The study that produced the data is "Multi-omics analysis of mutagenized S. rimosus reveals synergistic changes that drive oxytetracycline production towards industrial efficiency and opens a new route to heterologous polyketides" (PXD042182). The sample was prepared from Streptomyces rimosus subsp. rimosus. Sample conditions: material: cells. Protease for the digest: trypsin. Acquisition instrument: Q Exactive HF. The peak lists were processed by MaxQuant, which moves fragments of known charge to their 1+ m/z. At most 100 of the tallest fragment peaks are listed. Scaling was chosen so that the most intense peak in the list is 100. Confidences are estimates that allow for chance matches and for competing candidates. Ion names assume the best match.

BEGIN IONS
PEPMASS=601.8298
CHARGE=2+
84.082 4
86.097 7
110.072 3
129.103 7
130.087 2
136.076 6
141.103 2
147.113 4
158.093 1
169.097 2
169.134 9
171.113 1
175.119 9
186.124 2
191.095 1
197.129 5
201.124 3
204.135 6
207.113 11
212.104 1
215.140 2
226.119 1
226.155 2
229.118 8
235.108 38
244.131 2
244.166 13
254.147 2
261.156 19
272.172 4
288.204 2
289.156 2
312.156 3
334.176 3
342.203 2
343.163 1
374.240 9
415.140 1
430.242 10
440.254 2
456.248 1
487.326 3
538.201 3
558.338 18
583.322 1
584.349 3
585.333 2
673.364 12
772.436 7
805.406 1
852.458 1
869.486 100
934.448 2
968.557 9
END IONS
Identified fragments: 175.12: y1 +R, 430.24: y4 +PGT, 558.34: y5 +K, 673.36: y6 +D, 772.44: y7 +V, 869.49: y8 +P, 968.56: y9 +V, 235.11: b2 +YA, 334.18: b3 +V, 158.09: y1-NH3, 852.46: b8-H2O, 207.11: a2, 169.13: internal VP-CO, 171.11: internal AV, 197.13: internal VP, 226.16: internal KP, 244.13: internal DK, 312.16: internal PVD, 440.25: internal PVDK, 84.08: immonium K-NH3, 136.08: immonium Y
Likeliest peptide: YAVPVDKPGTR [near certain]
Intensity explained: 67%
Protein match: Probable phosphoketolase (xfp, A0ABY3YVD1)
Location: 381-391
Taxon: Streptomyces rimosus
Observed mass: 1201.645 Da
Order not shown by the fragments: Y1-A2, P8-T10